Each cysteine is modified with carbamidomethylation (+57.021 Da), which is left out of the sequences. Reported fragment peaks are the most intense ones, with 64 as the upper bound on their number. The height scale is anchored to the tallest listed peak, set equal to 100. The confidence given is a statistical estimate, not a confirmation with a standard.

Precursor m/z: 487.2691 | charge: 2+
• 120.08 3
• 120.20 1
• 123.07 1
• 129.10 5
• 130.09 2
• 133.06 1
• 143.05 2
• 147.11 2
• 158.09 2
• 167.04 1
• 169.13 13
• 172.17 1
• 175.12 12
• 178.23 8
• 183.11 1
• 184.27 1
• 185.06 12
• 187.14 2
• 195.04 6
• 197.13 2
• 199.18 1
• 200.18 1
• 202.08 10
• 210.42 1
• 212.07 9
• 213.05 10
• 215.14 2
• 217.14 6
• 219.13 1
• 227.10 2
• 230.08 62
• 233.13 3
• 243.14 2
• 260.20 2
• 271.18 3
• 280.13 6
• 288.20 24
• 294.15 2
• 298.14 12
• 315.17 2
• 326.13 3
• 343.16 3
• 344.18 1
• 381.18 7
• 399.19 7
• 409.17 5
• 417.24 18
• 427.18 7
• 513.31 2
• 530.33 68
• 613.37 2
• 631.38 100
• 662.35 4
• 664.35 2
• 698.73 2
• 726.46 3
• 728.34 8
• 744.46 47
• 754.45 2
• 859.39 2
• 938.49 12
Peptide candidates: {"DNLTLELR": 0.99}
Monoisotopic mass: 972.5240 Da | Precursor mass error: -0.4 ppm | Explained intensity: 73% | Source protein: Pseudouridylate synthase 7 homolog (LOC113495350, A0A7E5VNC8) | Position in protein: 621-628 | Taxon: Trichoplusia ni | Precursor neutral mass: 972.524 Da
Fragment annotation: {"y5": 631.38, "y4": 530.33, "b2": 230.08, "y6": 744.46, "y2": 288.20, "y3": 417.24, "y1": 175.12, "b2-NH3": 213.05, "a2": 202.08, "b2-H2O": 212.07, "b4-NH3": 427.18, "b3": 343.16, "y6-H2O": 726.46, "y2-NH3": 271.18, "b3-NH3": 326.13, "int LT-CO": 187.14, "int LT": 215.14, "a3": 315.17, "int LE": 243.14, "y4-NH3": 513.31, "int LT-H2O": 197.13, "y5-H2O": 613.37, "y1-NH3": 158.09}

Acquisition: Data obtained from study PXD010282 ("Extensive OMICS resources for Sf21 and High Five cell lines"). The study covers Spodoptera frugiperda and Trichoplusia ni. Recorded for this sample: strain: High Five; material: cells; extract: tryptic peptides, high pH reversed-phase prefractionated; method: MaxQuant Andromeda peak list, HCD FTMS. Protease used: trypsin. The software merged each recognised isotope cluster into one peak at charge 1.